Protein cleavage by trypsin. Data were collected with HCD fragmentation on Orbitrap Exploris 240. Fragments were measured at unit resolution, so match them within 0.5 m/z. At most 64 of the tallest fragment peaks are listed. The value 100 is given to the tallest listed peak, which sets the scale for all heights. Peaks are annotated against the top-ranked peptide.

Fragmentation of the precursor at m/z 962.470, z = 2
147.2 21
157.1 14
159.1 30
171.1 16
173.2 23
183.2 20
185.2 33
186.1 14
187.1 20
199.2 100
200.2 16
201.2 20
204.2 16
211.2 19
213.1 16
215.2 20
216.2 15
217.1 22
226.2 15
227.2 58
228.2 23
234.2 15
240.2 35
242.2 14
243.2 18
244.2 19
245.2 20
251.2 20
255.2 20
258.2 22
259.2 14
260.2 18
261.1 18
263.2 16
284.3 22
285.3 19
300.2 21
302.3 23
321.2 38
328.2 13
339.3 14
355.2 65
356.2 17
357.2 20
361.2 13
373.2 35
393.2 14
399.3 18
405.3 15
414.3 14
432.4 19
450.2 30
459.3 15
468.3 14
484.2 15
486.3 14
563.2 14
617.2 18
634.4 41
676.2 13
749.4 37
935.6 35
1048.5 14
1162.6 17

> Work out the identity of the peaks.
147.2  y1 +K
234.2  y2 +S
321.2  y3 +S
450.2  y4 +E
634.4  y6 +AL
749.4  y7 +D
935.6  y8 +W
468.3  y8²⁺
1048.5  y9 +L
1162.6  y10 +N
227.2  b2 +II
484.2  b4 +EQ
217.1  y2-NH3
199.2  a2
328.2  a3
159.1  imm. W

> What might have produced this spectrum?
IIEQDYNLWDALESSK
Est. probability: 0.99
Other candidates: none in contention